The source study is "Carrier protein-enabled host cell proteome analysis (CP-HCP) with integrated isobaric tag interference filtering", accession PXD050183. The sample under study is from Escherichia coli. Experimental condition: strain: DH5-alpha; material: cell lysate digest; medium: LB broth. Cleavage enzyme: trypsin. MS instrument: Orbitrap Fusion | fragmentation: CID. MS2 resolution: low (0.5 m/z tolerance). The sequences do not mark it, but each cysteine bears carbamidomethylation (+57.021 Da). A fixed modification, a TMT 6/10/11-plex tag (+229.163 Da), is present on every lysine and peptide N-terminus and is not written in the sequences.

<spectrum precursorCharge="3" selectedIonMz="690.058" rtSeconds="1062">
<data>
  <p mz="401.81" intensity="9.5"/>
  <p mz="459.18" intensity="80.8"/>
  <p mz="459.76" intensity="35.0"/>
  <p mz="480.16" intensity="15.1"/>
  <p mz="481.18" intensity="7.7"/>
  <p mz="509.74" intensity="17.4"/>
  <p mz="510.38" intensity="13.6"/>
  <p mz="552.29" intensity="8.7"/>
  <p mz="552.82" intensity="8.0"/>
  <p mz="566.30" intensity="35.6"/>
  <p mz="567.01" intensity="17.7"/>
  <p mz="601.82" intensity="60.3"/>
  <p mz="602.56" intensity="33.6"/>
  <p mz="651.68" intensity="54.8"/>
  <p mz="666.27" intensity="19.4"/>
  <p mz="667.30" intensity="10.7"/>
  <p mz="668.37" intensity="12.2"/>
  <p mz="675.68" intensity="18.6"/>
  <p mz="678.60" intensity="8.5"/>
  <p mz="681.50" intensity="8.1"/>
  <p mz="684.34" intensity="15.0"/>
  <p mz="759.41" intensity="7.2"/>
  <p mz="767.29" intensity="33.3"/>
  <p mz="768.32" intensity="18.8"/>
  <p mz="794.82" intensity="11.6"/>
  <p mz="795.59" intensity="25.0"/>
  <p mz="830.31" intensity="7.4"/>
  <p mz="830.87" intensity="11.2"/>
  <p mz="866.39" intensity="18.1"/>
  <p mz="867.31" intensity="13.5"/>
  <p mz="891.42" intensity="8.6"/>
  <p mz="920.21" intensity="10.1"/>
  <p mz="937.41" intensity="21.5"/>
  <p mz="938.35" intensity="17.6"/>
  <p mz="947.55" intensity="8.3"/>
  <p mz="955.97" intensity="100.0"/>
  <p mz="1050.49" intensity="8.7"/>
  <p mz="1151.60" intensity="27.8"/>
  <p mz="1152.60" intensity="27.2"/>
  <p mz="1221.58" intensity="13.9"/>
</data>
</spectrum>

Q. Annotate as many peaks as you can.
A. {"459.18": "b4++", "601.82": "b7++", "651.68": "b8++", "566.30": "b6++", "767.29": "y7", "1151.60": "y11", "937.41": "y9", "666.27": "y6", "768.32": "y7 isotope", "866.39": "y8", "509.74": "b5++", "480.16": "y4", "684.34": "parent-H2O+++", "794.82": "b11++", "830.87": "b12++", "667.30": "y6 isotope", "401.81": "b3++", "1050.49": "y10", "947.55": "b14++"}

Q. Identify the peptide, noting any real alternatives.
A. KTNDTLAVTGEAFSR
Estimated confidence: 0.99

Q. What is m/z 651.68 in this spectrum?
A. m/z 651.68 corresponds to b8++, i.e. the first 8 residues (KTNDTLAV), charge 2+.

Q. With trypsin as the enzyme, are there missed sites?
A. The chain stayed uncut after K1, which makes 1.

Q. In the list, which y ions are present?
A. y4, y6, y7, y8, y9, y10 and y11.